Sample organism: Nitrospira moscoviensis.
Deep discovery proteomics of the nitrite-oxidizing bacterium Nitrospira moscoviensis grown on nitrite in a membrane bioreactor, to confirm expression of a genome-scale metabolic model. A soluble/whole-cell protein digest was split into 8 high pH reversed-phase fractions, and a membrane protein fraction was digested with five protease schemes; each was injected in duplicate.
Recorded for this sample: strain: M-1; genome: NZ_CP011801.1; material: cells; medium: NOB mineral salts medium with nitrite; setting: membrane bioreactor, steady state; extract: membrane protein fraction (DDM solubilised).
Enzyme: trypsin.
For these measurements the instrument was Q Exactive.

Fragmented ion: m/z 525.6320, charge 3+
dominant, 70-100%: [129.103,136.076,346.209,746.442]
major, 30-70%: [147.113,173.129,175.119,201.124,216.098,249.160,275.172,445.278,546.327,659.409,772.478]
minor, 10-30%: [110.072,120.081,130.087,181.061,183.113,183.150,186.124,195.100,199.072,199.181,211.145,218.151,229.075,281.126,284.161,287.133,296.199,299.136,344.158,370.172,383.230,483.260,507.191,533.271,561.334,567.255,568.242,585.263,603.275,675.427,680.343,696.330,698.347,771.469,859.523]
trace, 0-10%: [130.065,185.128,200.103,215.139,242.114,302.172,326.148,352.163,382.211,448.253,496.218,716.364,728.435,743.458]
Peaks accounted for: y1 +K 147.113 | y2 +A 218.151 | y3 +G 275.172 | y4 +A 346.209 | y5 +V 445.278 | y6 +T 546.327 | y7 +L 659.409 | y8 +S 746.442 | y9 +I 859.523 | b2 +SQ 216.098 | b3 +A 287.133 | b4 +G 344.158 | b7 +STA 603.275 | b8 +L 716.364 | y1-H2O 129.103 | y1-NH3 130.087 | y2-NH3 201.124 | y8-H2O 728.435 | b2-NH3 199.072 | b4-H2O 326.148 | b7-H2O 585.263 | b8-H2O 698.347 | int(AL) 185.128 | int(QA) 200.103 | int(LT) 215.139 | int(SLT-H2O) 284.161 | int(SLT) 302.172
Likeliest peptide: SQAGSTALISLTVAGAK [secure, 99%]
Molecular formula: C67H119N19O24; Monoisotopic mass: 1573.8675 Da; Explained intensity: 53%; Bonds covered: 13 of 16; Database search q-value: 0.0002; Organism: Nitrospira moscoviensis; Residues the ladder does not order: S1-Q2, S5-A7